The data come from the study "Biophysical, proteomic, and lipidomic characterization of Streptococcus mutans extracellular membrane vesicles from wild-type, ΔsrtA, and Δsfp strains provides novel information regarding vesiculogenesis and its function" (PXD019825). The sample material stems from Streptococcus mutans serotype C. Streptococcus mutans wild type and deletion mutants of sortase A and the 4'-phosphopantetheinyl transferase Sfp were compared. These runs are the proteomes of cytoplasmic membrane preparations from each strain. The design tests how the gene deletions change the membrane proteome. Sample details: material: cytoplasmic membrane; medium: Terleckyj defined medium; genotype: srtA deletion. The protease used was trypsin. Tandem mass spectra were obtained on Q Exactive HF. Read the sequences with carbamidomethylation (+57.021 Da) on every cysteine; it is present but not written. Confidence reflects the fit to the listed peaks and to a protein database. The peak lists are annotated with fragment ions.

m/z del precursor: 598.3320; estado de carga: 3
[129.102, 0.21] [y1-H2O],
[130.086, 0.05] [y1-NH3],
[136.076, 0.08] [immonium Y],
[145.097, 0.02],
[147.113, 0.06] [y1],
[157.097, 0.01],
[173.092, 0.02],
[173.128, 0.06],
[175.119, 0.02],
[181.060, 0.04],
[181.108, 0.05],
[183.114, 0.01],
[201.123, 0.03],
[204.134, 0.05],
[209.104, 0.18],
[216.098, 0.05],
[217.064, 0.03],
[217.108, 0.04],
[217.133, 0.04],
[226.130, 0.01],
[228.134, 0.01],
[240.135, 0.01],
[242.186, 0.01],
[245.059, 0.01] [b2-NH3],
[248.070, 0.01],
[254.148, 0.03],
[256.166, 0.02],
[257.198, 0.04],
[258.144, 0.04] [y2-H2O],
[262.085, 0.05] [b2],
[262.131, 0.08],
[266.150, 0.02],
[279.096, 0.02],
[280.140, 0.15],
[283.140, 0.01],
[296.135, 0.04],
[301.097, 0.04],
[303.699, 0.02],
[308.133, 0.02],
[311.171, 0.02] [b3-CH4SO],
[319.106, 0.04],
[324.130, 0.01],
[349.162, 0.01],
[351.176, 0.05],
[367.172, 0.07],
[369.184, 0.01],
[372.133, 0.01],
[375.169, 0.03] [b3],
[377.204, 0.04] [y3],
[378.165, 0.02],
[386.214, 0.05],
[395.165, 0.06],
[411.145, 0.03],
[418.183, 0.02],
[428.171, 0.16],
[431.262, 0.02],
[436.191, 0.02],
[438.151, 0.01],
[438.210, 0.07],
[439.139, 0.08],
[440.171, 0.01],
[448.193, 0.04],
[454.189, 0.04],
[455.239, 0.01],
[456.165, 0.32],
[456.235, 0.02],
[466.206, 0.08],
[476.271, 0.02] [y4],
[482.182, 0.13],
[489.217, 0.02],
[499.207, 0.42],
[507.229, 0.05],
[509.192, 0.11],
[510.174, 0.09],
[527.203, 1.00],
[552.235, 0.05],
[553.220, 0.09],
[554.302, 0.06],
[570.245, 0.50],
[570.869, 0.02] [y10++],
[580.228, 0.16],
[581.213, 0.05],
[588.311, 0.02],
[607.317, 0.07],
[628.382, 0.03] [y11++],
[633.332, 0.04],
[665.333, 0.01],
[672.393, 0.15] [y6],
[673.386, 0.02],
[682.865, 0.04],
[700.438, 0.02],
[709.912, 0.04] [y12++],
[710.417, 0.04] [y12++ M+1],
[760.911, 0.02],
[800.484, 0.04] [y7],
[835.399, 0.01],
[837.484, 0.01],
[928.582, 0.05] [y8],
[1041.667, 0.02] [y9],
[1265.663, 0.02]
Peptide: M[Oxidation]NLYDVIKKPVVTEK - 0.90
Mods: oxidation on M1 | Molecular formula: C81H137N19O24S | Theoretical neutral mass: 1791.9805 Da | Mass error: -3.5 ppm | Intensity explained: 16% | Bonds covered: 11 of 14 | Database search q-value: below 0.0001 | From protein: Large ribosomal subunit protein uL23 (rplW, A0AAX1K133) | Neutral mass: 1791.974 Da